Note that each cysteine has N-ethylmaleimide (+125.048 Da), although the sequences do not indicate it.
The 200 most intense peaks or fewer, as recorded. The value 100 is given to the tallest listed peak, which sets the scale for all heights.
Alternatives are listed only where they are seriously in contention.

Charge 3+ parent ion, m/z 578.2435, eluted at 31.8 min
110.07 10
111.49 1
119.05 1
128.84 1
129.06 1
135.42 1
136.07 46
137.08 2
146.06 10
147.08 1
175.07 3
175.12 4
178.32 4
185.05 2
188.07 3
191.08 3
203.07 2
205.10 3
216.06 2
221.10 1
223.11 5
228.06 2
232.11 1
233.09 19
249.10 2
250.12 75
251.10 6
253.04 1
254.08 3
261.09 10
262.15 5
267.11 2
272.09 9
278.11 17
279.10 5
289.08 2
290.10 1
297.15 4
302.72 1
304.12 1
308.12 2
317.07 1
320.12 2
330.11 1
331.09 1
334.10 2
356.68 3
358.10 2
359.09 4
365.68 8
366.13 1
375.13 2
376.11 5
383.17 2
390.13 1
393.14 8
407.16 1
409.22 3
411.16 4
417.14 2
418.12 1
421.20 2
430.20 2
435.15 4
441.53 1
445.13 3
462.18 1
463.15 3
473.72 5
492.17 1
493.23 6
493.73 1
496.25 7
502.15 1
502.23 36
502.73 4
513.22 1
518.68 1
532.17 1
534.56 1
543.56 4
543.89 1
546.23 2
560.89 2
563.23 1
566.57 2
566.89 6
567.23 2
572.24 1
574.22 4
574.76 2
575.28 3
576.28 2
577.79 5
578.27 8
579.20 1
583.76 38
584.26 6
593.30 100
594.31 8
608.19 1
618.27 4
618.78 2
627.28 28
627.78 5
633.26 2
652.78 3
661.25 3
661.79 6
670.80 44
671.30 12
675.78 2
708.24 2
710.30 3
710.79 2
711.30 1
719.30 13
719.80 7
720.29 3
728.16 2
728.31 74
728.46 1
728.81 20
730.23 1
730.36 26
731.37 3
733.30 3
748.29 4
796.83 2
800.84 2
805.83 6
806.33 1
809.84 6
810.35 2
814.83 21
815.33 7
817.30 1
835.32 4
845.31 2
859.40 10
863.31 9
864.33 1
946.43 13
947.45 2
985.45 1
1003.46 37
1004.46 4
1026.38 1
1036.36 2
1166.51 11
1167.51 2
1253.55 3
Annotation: 110.07 imm. H; 136.07 imm. Y; 137.08 imm. Y isotope; 147.08 int SS-CO; 175.07 int SS; 175.12 y1; 185.05 int DS-H2O; 203.07 int DS; 223.11 int SY-CO; 233.09 int SY-H2O; 249.10 int EH-H2O; 250.12 a2; 251.10 int SY; 261.09 b2-NH3; 262.15 y2; 267.11 int EH; 272.09 int DSS-H2O; 278.11 b2; 279.10 int YD; 290.10 int DSS; 297.15 y5++; 308.12 int SYG; 356.68 y6-H2O++; 365.68 y6++; 366.13 int YDS; 375.13 b3-H2O; 376.11 b3-NH3; 393.14 b3; 409.22 y3; 411.16 int GSEH; 421.20 y7-H2O++; 430.20 y7++; 463.15 b4-NH3; 473.72 y8++; 493.23 y9-H2O++; 493.73 y9-H2O++ isotope; 496.25 y4; 502.23 y9++; 502.73 y9++ isotope; 572.24 parent-H2O+++; 574.76 y10-H2O++; 576.28 y5-NH3; 583.76 y10++; 584.26 y10++ isotope; 593.30 y5; 594.31 y5 isotope; 618.27 y11-H2O++; 618.78 y11-H2O++ isotope; 627.28 y11++; 627.78 y11++ isotope; 661.79 y12-H2O++; 670.80 y12++; 671.30 y12++ isotope; 719.30 y13-H2O++; 719.80 y13-H2O++ isotope; 728.31 y13++; 728.81 y13++ isotope; 730.36 y6; 731.37 y6 isotope; 800.84 y14-H2O++; 809.84 y14++; 810.35 y14++ isotope; 859.40 y7; 946.43 y8; 985.45 y9-H2O; 1003.46 y9; 1004.46 y9 isotope; 1166.51 y10; 1167.51 y10 isotope; 1253.55 y11
Matches:
- NYDSSYGSEHPSFSR [high]
Modified residues: none; Molecular formula: C74H101N21O28; Precursor mass error: -2.2 ppm; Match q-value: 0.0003; Neutral mass: 1731.709 Da

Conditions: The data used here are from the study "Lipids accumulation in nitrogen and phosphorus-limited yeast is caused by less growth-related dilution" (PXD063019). Species in the dataset: Yarrowia lipolytica and Rhodotorula toruloides. Digest: trypsin. Fragmentation method: HCD.